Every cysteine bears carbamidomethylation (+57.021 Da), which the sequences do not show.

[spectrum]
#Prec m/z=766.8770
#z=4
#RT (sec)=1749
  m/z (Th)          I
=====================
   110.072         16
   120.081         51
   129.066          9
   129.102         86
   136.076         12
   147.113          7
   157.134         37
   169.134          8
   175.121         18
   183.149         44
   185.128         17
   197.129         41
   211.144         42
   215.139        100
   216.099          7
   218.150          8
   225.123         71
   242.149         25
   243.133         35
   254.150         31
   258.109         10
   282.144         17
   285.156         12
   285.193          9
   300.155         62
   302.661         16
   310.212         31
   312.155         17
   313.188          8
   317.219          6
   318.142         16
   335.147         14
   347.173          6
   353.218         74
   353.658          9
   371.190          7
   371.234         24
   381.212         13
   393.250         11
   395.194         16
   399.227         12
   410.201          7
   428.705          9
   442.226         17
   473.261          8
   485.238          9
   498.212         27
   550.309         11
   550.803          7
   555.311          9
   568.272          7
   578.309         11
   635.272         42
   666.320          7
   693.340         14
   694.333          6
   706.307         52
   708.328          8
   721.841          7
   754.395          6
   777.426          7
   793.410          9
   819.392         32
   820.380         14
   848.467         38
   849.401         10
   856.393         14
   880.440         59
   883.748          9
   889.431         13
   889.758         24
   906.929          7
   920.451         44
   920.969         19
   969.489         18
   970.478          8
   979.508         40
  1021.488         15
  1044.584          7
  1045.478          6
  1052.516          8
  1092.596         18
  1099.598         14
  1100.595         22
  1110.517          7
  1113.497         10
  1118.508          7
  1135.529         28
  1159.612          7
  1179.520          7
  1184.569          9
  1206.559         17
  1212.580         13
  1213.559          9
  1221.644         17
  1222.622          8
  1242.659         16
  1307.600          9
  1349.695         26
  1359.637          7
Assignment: ELGVPIVMHDYLT[+27.9949]GGFTANTTLAHYCR
Probability: 0.55
Alternatives: ELGVPIVMHDYLTGGFT[+27.9949]ANTTLAHYCR (0.30); another sequence or form (0.15)
Positional isomers that this scan does not fully resolve.
Measured neutral mass: 3063.479 Da
Assignments (top candidate):
175.12  y1+
335.15  y2+
498.21  y3+
635.27  y4+
318.14  y4++
706.31  y5+
353.66  y5++
819.39  y6+
410.20  y6++
920.45  y7+
1021.49  y8+
1135.53  y9+
568.27  y9++
1206.56  y10+
1307.60  y11+
849.40  y15++
1113.50  y19++
889.43  y23+++
243.13  b2+
300.16  b3+
399.23  b4+
1118.51  y9-NH3+
225.12  b2-H2O+
282.14  b3-H2O+
381.21  b4-H2O+
1349.70  b12-H2O+
215.14  a2+
157.13  int(LA-CO)
169.13  int(VP-CO)
183.15  int(PI-CO)
185.13  int(LA)
197.13  int(VP)
211.14  int(PI)
216.10  int(NT)
254.15  int(GVP)
310.21  int(VPI)
578.31  int(PIVMH)
693.34  int(PIVMHD)
110.07  imm H
120.08  imm F
136.08  imm Y
889.76  y23+++ iso1

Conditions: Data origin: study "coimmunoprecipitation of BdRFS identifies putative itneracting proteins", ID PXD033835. Sample species: Brachypodium distachyon. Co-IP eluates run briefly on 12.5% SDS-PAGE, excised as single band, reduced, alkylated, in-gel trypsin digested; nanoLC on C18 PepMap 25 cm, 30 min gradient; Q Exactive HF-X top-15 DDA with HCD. Recorded for this sample: material: leaf; health: healthy; extract: co-immunoprecipitation eluate, in-gel trypsin digest. Proteins were digested with trypsin. Method used for fragmentation: HCD.